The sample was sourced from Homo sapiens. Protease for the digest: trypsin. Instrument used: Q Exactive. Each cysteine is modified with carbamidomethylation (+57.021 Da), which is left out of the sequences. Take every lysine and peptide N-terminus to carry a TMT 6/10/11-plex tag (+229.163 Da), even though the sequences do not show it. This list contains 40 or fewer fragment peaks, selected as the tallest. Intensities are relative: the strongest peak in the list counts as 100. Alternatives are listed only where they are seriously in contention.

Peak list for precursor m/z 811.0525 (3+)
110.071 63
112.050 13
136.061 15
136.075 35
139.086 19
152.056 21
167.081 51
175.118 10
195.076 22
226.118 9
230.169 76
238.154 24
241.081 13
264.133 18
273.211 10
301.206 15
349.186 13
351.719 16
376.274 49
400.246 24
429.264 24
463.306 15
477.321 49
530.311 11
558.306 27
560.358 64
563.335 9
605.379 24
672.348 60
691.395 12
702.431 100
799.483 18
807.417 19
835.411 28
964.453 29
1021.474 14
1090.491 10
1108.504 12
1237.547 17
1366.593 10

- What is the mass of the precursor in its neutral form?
  That works out to 2430.136 Da: (m/z − 1.00728) × 3.

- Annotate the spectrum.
  136.075 → immonium Y
226.118 → internal PQ
230.169 → intact tag
273.211 → a1
301.206 → b1
351.719 → y4++
376.274 → y1
400.246 → y5++
429.264 → b2
477.321 → y2
530.311 → a3
558.306 → b3
605.379 → y3
672.348 → b4
702.431 → y4
799.483 → y5
807.417 → a5
835.411 → b5
964.453 → b6
1021.474 → b7
1090.491 → b8-H2O
1108.504 → b8
1237.547 → b9
1366.593 → b10

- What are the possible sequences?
  1) AQENYEGSEEVS(+79.97)PPQTK (confident, 99%)

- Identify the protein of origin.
  Ubiquitin carboxyl-terminal hydrolase 9X (USP9X, Q93008), residues 2536 to 2552.